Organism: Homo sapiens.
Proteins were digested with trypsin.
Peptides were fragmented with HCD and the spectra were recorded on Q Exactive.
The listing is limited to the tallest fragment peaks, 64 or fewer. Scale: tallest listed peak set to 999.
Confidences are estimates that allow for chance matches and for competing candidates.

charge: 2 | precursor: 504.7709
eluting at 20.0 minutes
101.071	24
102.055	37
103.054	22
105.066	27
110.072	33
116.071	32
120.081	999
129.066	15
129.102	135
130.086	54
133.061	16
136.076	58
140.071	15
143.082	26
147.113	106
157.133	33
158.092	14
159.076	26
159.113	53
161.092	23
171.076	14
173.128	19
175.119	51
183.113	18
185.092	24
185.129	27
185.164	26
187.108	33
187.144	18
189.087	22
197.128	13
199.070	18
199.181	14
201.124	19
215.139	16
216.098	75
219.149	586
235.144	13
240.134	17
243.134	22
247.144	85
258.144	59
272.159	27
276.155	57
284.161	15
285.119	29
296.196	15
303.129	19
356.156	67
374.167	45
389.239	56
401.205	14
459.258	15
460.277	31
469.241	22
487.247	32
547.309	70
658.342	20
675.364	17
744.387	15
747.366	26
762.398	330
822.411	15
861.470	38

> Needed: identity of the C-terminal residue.
K, lysine.

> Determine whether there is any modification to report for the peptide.
No, none.

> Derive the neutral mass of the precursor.
1007.527 Da = 2 × (m/z − 1.00728).

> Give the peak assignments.
147.11: y1 +K, 276.16: y2 +E, 389.24: y3 +L, 460.28: y4 +A, 547.31: y5 +S, 675.36: y6 +Q, 762.40: y7 +S, 861.47: y8 +V, 247.14: b2 +FV, 129.10: y1-H2O, 130.09: y1-NH3, 258.14: y2-H2O, 658.34: y6-NH3, 744.39: y7-H2O, 219.15: a2, 157.13: int AL-CO, 159.08: int SA, 159.11: int VS-CO, 185.13: int AL, 187.11: int VS, 215.14: int LE-CO, 216.10: int SQ, 243.13: int LE, 272.16: int SAL, 285.12: int SQS-H2O, 303.13: int SQS, 374.17: int SQSA, 401.21: int SALE, 101.07: Imm-Q, 102.06: Imm-E, 120.08: Imm-F

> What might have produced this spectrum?
FVSQSALEK, almost certain, 99%